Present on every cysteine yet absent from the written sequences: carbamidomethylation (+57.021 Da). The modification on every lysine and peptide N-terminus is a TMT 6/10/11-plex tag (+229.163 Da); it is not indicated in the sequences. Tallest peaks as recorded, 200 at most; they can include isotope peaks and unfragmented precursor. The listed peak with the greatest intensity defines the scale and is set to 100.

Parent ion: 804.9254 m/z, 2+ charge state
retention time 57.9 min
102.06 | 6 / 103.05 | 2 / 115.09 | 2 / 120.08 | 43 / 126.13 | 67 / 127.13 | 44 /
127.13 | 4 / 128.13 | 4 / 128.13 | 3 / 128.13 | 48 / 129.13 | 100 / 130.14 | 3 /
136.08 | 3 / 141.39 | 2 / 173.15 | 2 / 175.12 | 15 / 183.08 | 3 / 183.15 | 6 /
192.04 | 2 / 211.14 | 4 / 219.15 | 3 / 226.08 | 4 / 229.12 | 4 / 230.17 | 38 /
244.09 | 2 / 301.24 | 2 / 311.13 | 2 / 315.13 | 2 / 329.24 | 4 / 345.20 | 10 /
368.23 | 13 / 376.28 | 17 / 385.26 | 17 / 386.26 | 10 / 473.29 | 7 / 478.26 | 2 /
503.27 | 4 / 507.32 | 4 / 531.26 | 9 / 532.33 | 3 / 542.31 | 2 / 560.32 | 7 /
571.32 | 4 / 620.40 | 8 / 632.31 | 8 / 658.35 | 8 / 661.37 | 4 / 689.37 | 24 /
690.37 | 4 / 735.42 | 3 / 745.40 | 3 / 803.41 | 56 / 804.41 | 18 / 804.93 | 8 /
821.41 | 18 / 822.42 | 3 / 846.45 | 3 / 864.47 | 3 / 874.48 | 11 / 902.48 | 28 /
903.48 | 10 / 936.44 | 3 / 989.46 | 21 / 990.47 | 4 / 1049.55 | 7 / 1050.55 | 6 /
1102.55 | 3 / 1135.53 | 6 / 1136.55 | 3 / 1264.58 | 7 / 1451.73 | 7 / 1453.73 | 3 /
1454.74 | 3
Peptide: DGETLEDLMK
Confidence: high
Other candidates: nothing close
Calculated monoisotopic mass: 1607.8482 Da | Precursor error: -7.4 ppm | Intensity explained: 51% | Protein: Plastin-3 (pls3, Q6DG81) | Location: 253-262 | Organism: Danio rerio | Measured neutral mass: 1607.836 Da | Order not shown by the fragments: G2-E3
Explained peaks: 129.13 tag reporter; 126.13 tag reporter; 128.13 tag reporter; 127.13 tag reporter; 230.17 cleaved tag; 989.46 b7; 376.28 y1; 345.20 b1; 531.26 b3; 632.31 b4; 804.93 prec++; 620.40 y3; 102.06 immonium E; 503.27 a3; 127.13 tag reporter; 990.47 b7 isotope; 128.13 tag reporter; 507.32 y2; 864.47 y5; 1102.55 b8; 128.13 tag reporter; 745.40 b5; 735.42 y4; 130.14 tag reporter; 846.45 y5-H2O
Probable co-eluting peptide: VGSSENVFVEAQDYSGEPLR, charge 3, m/z 804.73; its peaks: 175.12 y1; 385.26 y3; 386.26 b2; 473.29 b3; 560.32 b4; 571.32 y5; 658.35 y6; 689.37 b5; 803.41 b6; 821.41 y7; 902.48 b7; 936.44 y8; 1049.55 b8; 1135.53 y10; 1264.58 y11

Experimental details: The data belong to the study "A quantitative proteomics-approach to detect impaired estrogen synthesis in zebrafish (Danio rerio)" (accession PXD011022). Sample source (organism): Danio rerio. Zebrafish were exposed for 21 days to the aromatase inhibitor fadrozole at 0, 0.1, 1 and 10 µg/L in a fish short-term reproduction assay to link aromatase inhibition with reproductive effects. Liver and gonad proteomes of each sex were quantified by TMT-6plex, with the dose groups and replicates pooled into one multiplexed run per tissue. Tissue homogenized in urea/thiourea/CHAPS/TEAB; TCEP reduction, iodoacetamide alkylation, overnight trypsin digestion; TMT-6plex labelling and pooling; nanoLC gradient 5–95% acetonitrile, data-dependent acquisition on Q Exactive. Sample conditions: material: testis; time: 21 days exposure. The proteins had been digested by trypsin. MS/MS acquired on Q Exactive.